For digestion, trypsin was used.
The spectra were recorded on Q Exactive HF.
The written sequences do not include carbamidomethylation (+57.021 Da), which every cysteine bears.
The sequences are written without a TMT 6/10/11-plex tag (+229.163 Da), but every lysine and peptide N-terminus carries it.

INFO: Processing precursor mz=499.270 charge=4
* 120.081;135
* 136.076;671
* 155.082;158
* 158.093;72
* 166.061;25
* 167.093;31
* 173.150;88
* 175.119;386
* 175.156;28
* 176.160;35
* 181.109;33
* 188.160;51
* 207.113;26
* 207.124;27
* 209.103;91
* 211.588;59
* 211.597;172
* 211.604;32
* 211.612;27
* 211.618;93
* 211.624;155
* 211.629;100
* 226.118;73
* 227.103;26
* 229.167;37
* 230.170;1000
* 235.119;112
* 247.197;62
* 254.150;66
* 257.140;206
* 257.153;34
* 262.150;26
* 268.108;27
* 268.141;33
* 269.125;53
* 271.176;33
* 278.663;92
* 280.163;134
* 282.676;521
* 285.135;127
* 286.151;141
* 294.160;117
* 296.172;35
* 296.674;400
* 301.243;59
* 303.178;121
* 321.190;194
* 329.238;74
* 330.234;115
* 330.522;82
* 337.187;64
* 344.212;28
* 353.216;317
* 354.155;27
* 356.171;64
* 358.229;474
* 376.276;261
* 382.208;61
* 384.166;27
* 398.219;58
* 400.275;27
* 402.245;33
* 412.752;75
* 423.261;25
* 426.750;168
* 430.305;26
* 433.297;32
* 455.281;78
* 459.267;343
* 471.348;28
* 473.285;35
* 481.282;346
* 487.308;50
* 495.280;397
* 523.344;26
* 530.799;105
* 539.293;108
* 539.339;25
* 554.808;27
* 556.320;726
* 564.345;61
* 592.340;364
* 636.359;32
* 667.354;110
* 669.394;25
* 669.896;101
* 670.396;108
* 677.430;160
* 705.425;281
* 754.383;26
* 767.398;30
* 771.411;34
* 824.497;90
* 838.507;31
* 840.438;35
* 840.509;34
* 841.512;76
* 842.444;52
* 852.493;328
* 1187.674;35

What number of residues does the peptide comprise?
15 residues.

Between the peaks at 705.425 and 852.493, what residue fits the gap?
They sit 147.068 apart, and that matches phenylalanine (F) (residue mass 147.068).

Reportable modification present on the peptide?
No, there is none to report.

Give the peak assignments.
immonium F = 120.081, immonium Y = 136.076, internal PG = 155.082, y1-NH3 = 158.093, y1 = 175.119, internal HA-CO = 181.109, internal PH-CO = 207.124, internal HA = 209.103, internal QP = 226.118, tag ion = 230.170, internal PH = 235.119, internal PGV = 254.150, internal FH-CO = 257.140, y5^2+ = 278.663, internal FH = 285.135, y2-NH3 = 286.151, b3^2+ = 296.674, y2 = 303.178, a1 = 330.234, b6^3+ = 330.522, b4-H2O^2+ = 344.212, b4^2+ = 353.216, internal FHA = 356.171, b1 = 358.229, internal QPGV = 382.208, internal HLF = 398.219, y3 = 402.245, b5^2+ = 426.750, b2 = 455.281, y4 = 459.267, b6^2+ = 495.280, b7^2+ = 530.799, y5-NH3 = 539.293, y5 = 556.320, a3 = 564.345, b3 = 592.340, y6-NH3 = 667.354, a4 = 677.430, b4 = 705.425, y7-NH3 = 754.383, y7 = 771.411, a5 = 824.497, b5 = 852.493

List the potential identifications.
QPHLFHAYSQPGVQR (secure)

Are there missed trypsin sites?
None were missed.

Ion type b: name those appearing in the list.
b1, b2, b3, b4, b5, b6 and b7.

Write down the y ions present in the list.
y1, y2, y3, y4, y5 and y7.